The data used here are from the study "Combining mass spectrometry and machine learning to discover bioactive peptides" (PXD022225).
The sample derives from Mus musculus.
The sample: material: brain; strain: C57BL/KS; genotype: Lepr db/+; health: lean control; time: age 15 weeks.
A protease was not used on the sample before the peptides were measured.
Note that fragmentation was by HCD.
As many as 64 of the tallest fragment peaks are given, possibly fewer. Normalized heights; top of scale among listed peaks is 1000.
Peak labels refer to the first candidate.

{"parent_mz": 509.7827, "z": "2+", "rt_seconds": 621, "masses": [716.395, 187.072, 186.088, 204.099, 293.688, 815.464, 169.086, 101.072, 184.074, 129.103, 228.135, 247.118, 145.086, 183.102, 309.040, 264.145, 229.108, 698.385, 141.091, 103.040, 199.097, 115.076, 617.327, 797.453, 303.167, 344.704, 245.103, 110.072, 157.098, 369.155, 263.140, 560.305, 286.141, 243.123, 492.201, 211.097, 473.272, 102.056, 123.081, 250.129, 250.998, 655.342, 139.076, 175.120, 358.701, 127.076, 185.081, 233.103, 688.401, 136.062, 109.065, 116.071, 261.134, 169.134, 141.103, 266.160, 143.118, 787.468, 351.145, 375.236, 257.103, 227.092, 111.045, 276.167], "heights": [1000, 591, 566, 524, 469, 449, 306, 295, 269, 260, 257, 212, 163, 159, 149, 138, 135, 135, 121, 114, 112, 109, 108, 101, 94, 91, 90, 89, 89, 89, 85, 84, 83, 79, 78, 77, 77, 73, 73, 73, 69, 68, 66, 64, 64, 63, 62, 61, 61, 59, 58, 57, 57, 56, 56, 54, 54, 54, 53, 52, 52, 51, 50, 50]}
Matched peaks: 204.099 y2 +QG; 303.167 y3 +V; 157.098 b2 +VG; 473.272 b5 +SKT; 560.305 b6 +S; 617.327 b7 +G; 716.395 b8 +V; 358.701 b8^2+; 815.464 b9 +V; 186.088 y2-18; 187.072 y2-17; 286.141 y3-17; 228.135 b5-18^2+; 698.385 b8-18; 797.453 b9-18; 129.103 a2; 688.401 a8; 787.468 a9; 101.072 immonium Q
Ranking:
* VGSKTSGVVQG - very strong, 99%
Modified residues: none | Elemental formula: C42H75N13O16 | Bond coverage: 6 of 10 | Protein's organism: Mus musculus | Precursor neutral mass: 1017.551 Da | Order not shown by the fragments: V1-G2, S3-T5, Q10-G11